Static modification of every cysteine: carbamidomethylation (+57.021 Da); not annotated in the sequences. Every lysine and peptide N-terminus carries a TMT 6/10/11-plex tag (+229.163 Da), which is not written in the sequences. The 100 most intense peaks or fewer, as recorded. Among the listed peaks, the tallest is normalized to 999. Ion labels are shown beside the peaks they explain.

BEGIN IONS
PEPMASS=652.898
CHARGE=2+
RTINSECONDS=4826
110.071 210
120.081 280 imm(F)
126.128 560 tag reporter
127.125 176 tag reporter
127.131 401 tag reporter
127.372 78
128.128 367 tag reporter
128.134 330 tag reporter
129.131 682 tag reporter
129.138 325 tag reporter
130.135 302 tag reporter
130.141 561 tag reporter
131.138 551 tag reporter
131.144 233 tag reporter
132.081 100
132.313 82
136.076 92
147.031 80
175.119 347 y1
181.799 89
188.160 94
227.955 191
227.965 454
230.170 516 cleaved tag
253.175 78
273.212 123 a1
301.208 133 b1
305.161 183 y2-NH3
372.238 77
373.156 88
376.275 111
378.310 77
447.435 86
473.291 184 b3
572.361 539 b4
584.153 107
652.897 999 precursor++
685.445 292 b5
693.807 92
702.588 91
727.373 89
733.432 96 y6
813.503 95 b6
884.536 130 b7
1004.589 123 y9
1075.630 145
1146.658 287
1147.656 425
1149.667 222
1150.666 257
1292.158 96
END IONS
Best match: AATVIQAVFR
Certainty: 99%
Modified residues: only the fixed ones; Molecular formula: C57[13C]4H102N15[15N]O15; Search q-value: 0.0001; Neutral mass: 1303.781 Da; Order not fixed by the main ion series: A2-T3, V8-F9

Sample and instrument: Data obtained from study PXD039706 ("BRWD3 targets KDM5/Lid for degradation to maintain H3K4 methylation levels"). Sample source (organism): Drosophila melanogaster. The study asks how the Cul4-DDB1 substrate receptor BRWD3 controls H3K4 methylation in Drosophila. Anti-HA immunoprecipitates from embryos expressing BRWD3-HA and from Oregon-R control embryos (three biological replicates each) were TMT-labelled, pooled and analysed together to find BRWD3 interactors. Experimental condition: material: embryos; time: 18-24 h after egg laying; extract: anti-HA immunoprecipitation; mixed conditions: BRWD3-HA IP and Oregon-R control IP, 3 replicates each. Digest: trypsin. Instrument used: Orbitrap Fusion. Fragmentation used: HCD.